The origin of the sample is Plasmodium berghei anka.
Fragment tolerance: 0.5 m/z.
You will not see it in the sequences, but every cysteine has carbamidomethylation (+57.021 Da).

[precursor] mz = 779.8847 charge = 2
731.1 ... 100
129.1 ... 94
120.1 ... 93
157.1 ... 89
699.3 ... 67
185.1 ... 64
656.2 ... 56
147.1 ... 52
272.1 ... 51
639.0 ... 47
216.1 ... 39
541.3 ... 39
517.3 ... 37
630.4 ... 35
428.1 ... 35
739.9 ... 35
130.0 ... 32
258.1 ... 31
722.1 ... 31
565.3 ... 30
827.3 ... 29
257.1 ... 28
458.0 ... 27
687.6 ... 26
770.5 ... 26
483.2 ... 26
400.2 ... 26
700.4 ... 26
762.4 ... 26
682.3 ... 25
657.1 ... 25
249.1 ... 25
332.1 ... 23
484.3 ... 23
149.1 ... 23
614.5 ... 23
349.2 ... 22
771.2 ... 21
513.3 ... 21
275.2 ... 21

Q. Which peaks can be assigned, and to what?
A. 120.1 [Imm-F]; 129.1 [y1-18]; 147.1 [y1]; 157.1 [a2]; 185.1 [b2]; 257.1 [y2-18]; 275.2 [y2]; 332.1 [b3]; 458.0 [y8-98^2+]; 517.3 [y4]; 565.3 [y10-98^2+]; 614.5 [y10^2+]; 630.4 [y5]; 639.0 [y11-98^2+]; 699.3 [y6-98]; 700.4 [y6-98 isotope]; 731.1 [precursor-98^2+]; 762.4 [b7]; 771.2 [precursor-18^2+]; 827.3 [y7-98]

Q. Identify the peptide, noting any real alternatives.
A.
1. ALFTNSKS[Phospho]LNQQK (confidence 0.85)
2. ALFTNS[Phospho]KSLNQQK (confidence 0.10)
Positional isomers that this scan does not fully resolve.

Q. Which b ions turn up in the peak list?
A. b2, b3 and b7.

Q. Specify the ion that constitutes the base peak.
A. The peak at m/z 731.1 is precursor-98^2+: the whole peptide after loss of phosphoric acid.